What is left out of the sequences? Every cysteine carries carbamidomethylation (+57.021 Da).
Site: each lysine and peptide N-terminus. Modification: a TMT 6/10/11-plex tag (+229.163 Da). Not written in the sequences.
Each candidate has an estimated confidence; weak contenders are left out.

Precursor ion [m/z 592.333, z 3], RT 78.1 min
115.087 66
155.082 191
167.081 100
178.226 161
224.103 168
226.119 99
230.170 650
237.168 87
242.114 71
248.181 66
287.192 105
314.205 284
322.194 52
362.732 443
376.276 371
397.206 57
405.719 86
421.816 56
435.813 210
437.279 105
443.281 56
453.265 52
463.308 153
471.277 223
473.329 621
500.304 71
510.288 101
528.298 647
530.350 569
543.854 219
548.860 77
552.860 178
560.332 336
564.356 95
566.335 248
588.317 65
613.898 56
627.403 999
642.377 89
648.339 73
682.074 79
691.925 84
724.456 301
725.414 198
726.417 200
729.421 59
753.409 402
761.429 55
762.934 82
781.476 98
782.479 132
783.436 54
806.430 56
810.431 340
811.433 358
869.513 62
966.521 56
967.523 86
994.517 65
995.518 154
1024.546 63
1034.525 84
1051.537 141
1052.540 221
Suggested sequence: GPSGPQGPSGPPGPK
Estimated probability: 0.99
Modifications: only the fixed ones
Backbone bonds with an ion: 11 of 14
Observed mass: 1773.977 Da
Fragment assignments: 155.082 int GP, 224.103 int PSG-H2O, 226.119 int PQ, 230.170 whole tag, 237.168 y(2) 2+, 242.114 int PSG, 287.192 b(1), 314.205 y(4) 2+, 362.732 y(5) 2+, 376.276 y(1), 443.281 a(3), 453.265 b(3)-H2O, 471.277 b(3), 473.329 y(2), 500.304 a(4), 510.288 b(4)-H2O, 528.298 b(4), 530.350 y(3), 627.403 y(4), 724.456 y(5), 725.414 a(6), 753.409 b(6), 781.476 y(6), 810.431 b(7), 966.521 a(9), 994.517 b(9), 1051.537 b(10)

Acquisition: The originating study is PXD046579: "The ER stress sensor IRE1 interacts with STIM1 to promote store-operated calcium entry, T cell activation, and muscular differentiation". The sample was sourced from Mus musculus. The sample: strain: mouse embryonic fibroblasts; material: cells; medium: 25 mM glucose medium; extract: Fe-NTA phosphopeptide enrichment; mixed genotypes: IRE1 knockout and IRE1 knockout with IRE1-HA re-expression. Protein digestion was performed with trypsin. Fragmentation by HCD; spectra measured on Orbitrap Fusion Lumos.